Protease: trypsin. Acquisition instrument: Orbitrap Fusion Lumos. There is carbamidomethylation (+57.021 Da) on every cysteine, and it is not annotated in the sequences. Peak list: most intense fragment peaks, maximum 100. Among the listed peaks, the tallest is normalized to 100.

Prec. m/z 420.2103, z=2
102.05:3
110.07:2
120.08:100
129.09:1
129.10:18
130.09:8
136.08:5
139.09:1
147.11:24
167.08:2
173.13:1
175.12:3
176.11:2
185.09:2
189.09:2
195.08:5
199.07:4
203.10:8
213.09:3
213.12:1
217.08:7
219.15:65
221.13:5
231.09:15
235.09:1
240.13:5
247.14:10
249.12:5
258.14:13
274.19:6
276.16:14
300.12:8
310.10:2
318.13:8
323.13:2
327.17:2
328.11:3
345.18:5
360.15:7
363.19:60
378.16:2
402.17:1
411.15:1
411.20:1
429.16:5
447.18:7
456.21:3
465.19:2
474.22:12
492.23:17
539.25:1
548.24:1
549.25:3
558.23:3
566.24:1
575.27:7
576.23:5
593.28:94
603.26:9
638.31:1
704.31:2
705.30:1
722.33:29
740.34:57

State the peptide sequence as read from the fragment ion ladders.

The precursor appears at m/z 420.2103 with charge 2+; its neutral mass is 838.406 Da.

y series, reading in from the C-terminus, initial value water plus a proton (19.018):
y1 147.11: +128.09 = K
y2 276.16: +129.05 = E
y3 363.19: +87.03 = S
y4 492.23: +129.04 = E
y5 593.28: +101.05 = T
y6 740.34: +147.06 = F
Final y -> MH+: 99.07 = V

Sequence matched: VFTESEK (theoretical mass 838.407 Da).

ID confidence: 0.99
Peaks accounted for:
- 102.05: immonium E
- 120.08: immonium F
- 129.10: y1-H2O
- 130.09: y1-NH3
- 147.11: y1
- 189.09: int ES-CO
- 199.07: int ES-H2O
- 217.08: int ES
- 219.15: a2
- 221.13: int FT-CO
- 247.14: b2
- 249.12: int FT
- 258.14: y2-H2O
- 276.16: y2
- 300.12: int TES-H2O
- 318.13: int TES
- 345.18: y3-H2O
- 360.15: int FTE-H2O
- 363.19: y3
- 378.16: int FTE
- 411.20: precursor-H2O 2+
- 474.22: y4-H2O
- 492.23: y4
- 575.27: y5-H2O
- 593.28: y5
- 722.33: y6-H2O
- 740.34: y6